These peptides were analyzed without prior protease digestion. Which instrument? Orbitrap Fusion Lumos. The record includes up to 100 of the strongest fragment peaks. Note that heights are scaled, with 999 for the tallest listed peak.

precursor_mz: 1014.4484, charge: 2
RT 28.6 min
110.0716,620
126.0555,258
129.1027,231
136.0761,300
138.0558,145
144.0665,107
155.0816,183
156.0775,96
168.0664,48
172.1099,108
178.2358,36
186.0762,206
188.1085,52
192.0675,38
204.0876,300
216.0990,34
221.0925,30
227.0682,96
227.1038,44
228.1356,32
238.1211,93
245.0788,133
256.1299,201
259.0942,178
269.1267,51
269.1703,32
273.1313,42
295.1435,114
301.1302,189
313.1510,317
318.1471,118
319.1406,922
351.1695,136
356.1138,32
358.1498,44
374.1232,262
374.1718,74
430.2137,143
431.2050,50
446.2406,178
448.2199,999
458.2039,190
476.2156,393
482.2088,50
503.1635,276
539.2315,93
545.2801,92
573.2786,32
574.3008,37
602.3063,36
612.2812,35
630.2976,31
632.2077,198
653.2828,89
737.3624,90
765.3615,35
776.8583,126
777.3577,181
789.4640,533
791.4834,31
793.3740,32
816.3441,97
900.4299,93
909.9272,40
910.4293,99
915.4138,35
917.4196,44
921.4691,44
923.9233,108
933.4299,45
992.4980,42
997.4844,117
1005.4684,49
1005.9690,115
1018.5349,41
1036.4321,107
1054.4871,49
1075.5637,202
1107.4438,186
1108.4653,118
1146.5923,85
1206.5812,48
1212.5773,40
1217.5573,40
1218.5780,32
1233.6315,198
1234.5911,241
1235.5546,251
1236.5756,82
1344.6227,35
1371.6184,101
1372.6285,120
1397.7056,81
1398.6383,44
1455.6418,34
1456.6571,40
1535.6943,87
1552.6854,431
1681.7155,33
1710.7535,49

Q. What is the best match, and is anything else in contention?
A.
  PGTGYPGYKAGYYNGYHY	99%

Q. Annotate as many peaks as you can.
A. y2 (319.1406) | y3 (482.2088) | y4 (539.2315) | y5 (653.2828) | y6 (816.3441) | y8 (1036.4321) | y9 (1107.4438) | y10 (1235.5546) | y11 (1398.6383) | y12 (1455.6418) | y13 (1552.6854) | y13^2 (776.8583) | b2 (155.0816) | b3 (256.1299) | b4 (313.1510) | b5 (476.2156) | b6 (573.2786) | b7 (630.2976) | b9 (921.4691) | b10 (992.4980) | b12 (1212.5773) | b17^2 (923.9233) | y2-18 (301.1302) | y13-17 (1535.6943) | b3-18 (238.1211) | b4-18 (295.1435) | b5-18 (458.2039) | b7-18 (612.2812) | b17-17^2 (915.4138) | a3 (228.1356) | a5 (448.2199) | precursor-18^2 (1005.4684) | internal-GTG (216.0990) | internal-GYP (318.1471) | internal-PGYK (446.2406) | internal-PGYKAG (574.3008) | imm H (110.0716) | imm Y (136.0761) | y13^2 M+1 (777.3577) | precursor-18^2 M+1 (1005.9690) | y12 M+1 (1456.6571)

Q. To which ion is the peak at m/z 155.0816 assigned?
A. m/z 155.0816 is b2: the first 2 residues (PG), charge 1+.

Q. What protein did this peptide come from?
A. Prisilkin-39-like (LOC103518540, A0A1S3DIT0), residues 150 to 167.